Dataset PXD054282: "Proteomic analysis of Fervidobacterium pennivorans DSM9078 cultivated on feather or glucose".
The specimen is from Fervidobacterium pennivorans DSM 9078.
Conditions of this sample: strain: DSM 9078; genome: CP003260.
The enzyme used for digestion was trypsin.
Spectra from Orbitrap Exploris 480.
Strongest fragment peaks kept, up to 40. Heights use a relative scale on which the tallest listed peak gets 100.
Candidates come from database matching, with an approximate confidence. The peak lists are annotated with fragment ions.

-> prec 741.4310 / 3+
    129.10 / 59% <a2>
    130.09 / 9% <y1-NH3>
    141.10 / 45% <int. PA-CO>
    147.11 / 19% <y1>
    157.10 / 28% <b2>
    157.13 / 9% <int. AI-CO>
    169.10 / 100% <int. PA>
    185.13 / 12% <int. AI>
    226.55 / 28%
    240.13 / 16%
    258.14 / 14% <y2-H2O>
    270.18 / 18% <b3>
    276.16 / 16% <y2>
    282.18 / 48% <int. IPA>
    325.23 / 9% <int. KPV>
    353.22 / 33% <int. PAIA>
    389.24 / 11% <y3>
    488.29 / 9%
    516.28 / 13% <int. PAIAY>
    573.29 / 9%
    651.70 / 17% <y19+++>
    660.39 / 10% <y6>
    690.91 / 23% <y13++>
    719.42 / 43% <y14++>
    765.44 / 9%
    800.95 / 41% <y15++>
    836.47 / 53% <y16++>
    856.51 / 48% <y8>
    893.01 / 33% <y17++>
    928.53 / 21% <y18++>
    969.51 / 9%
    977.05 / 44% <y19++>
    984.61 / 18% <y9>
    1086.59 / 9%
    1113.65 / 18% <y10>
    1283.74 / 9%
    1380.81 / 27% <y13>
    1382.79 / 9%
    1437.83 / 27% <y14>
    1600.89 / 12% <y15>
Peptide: GVIPAIAYGPGLEKPVSLALEK - 99%
Mods: none; Calculated mass: 2221.2722 Da; Bond coverage: 15 of 21; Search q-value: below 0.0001; Protein match: Large ribosomal subunit protein bL25 (rplY, H9UBV0); Protein's organism: Fervidobacterium pennivorans; Peptide ends: one end was not made by the enzyme